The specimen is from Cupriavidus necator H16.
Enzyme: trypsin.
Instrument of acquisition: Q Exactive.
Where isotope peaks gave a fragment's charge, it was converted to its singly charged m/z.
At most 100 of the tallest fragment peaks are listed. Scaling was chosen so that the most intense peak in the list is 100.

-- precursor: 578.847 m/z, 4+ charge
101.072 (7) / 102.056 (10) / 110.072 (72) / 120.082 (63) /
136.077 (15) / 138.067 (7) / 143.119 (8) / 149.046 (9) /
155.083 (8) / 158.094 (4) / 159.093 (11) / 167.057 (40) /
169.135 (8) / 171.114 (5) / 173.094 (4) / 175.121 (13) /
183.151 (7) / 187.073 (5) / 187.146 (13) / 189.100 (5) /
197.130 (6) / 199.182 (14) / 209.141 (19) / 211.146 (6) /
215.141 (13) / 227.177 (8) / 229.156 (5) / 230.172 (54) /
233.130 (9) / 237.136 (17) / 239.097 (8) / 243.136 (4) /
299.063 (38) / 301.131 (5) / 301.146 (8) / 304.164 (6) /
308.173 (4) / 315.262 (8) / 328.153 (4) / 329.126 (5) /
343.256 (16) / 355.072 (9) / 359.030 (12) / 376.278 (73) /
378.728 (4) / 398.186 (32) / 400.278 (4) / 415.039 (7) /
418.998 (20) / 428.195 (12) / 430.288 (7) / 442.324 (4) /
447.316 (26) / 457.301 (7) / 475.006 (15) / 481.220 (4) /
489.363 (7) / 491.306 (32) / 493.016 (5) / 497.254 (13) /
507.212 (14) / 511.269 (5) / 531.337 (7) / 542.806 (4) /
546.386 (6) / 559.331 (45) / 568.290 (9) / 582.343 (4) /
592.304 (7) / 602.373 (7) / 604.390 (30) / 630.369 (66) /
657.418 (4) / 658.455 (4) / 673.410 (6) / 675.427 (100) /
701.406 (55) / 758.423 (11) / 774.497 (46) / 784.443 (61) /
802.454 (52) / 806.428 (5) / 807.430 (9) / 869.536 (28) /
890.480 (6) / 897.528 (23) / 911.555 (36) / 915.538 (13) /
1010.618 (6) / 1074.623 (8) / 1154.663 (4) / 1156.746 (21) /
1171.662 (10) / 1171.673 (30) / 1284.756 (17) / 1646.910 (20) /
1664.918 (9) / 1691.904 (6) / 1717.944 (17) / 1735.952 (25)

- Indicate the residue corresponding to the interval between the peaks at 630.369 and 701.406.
  Gap 71.037: alanine (A), residue mass 71.037.

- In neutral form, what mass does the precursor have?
  2311.359 Da, which is the difference m/z − 1.00728 multiplied by 4.

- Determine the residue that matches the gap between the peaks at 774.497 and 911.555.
  Observed difference: 137.058. Matching residue: histidine (H). Residue mass: 137.059.

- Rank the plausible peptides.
  (tmt)-ISEAATLILPYHVAIDK(tmt), probability 0.99

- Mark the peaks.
  immonium E at 102.06, immonium H at 110.07, immonium Y at 136.08, internal VA-CO at 143.12, internal AT-H2O at 155.08, internal VA at 171.11, internal AT at 173.09, internal LP-CO at 183.15, internal TL-CO at 187.15, internal TL-H2O at 197.13, internal LI-CO at 199.18, internal HV-CO at 209.14, internal LP at 211.15, internal TL at 215.14, internal LI at 227.18, tag ion at 230.17, internal HV at 237.14, internal YH at 301.13, internal HVA at 308.17, a1+ at 315.26, b1+ at 343.26, y1+ at 376.28, internal PYH at 398.19, b2+ at 430.29, y2+ at 491.31, internal PYHV at 497.25, internal LPYH at 511.27, a3+ at 531.34, b3+ at 559.33, internal PYHVA at 568.29, a4+ at 602.37, y3+ at 604.39, b4+ at 630.37, y4-H2O+ at 657.42, a5+ at 673.41, y4+ at 675.43, b5+ at 701.41, y5+ at 774.50, b6-H2O+ at 784.44, b6+ at 802.45, b7-H2O+ at 897.53, y6+ at 911.56, b7+ at 915.54, b8-H2O+ at 1010.62, y7+ at 1074.62, y8+ at 1171.66, y9+ at 1284.76

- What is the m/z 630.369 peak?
  That peak, m/z 630.369, is b4+: the first 4 residues (ISEA), charge 1+.

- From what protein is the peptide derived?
  Adenylosuccinate synthetase (purA, A0A1K0JQT4), residues 107 to 123.

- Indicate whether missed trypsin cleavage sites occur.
  No site was missed.